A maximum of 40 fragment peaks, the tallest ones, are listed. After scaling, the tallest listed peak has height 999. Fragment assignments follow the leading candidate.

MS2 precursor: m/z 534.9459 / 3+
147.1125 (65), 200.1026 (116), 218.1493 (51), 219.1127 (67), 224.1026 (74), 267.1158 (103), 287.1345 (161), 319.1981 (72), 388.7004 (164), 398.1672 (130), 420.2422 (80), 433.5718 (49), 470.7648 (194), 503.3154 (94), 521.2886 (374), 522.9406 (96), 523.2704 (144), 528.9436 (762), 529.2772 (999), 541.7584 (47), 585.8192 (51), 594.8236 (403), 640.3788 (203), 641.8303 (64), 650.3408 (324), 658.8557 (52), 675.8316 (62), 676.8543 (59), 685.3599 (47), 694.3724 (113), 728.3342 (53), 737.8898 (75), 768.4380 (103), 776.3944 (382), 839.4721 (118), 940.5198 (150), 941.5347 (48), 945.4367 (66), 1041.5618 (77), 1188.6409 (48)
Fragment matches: 147.1125 y1; 218.1493 y2; 319.1981 y3; 503.3154 y5; 640.3788 y6; 768.4380 y7; 839.4721 y8; 420.2422 y8(2+); 940.5198 y9; 470.7648 y9(2+); 1041.5618 y10; 521.2886 y10(2+); 1188.6409 y11; 594.8236 y11(2+); 658.8557 y12(2+); 694.3724 y13(2+); 737.8898 y14(2+); 287.1345 b3; 585.8192 y11-H2O(2+); 650.3408 y12-NH3(2+); 685.3599 y13-H2O(2+); 398.1672 b4-NH3; 945.4367 b9-H2O; 541.7584 b10-H2O(2+); 528.9436 prec-H2O(3+); 529.2772 prec-NH3(3+); 200.1026 internal AQ
Sequences that fit: {"QSAQFTTAQHALTAK": 0.99}
Mods: none | Formula: C69H111N21O23 | Intensity explained: 78% | Backbone bonds with an ion: 13 of 14 | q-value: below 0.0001 | Protein: non-specific serine/threonine protein kinase (spk1, A0A0D8FWM5) | Position in protein: 451-465 | Taxon: Ferrimicrobium acidiphilum | Specificity: one end was not made by the enzyme | Order not shown by the fragments: A11-L12

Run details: Biological source: Ferrimicrobium acidiphilum DSM 19497. Sample conditions: strain: DSM 19497; material: cells. The digesting enzyme was trypsin. MS2 spectra: HCD, acquired on Orbitrap Fusion.